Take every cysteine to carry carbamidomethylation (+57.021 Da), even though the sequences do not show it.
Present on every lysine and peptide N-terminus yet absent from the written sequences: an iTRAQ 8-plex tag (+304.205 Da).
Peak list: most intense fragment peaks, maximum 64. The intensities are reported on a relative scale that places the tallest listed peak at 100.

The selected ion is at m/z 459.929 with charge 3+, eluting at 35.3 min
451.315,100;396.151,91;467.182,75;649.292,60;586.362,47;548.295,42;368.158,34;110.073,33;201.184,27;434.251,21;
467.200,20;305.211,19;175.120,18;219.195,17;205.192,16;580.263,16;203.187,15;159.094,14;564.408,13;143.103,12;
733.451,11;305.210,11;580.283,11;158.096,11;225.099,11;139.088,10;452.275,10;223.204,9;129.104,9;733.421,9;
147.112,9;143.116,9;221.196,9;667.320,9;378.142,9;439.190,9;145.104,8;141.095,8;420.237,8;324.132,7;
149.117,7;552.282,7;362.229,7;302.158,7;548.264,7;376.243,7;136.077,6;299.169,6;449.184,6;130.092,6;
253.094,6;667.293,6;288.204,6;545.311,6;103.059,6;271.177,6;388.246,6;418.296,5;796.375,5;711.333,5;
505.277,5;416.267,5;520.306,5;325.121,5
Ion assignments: y(1) = 175.120, y(2)-NH3 = 271.177, y(2) = 288.204, whole tag = 305.210, y(3) = 416.267, b(1) = 434.251, a(2) = 520.306, b(2) = 548.295, y(5) = 586.362, y(6) = 733.421
Top candidate: ENPFGIQIR
Confidence: near certain, 99%
Modifications: only the fixed ones
Organism: Felis catus
Neutral mass: 1376.765 Da
Order not fixed by the main ion series: G5-I6

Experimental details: Sample from Felis catus. Conditions of this sample: time: 7 days post-infection. Cleaved with trypsin. The instrument in this experiment was TripleTOF 5600.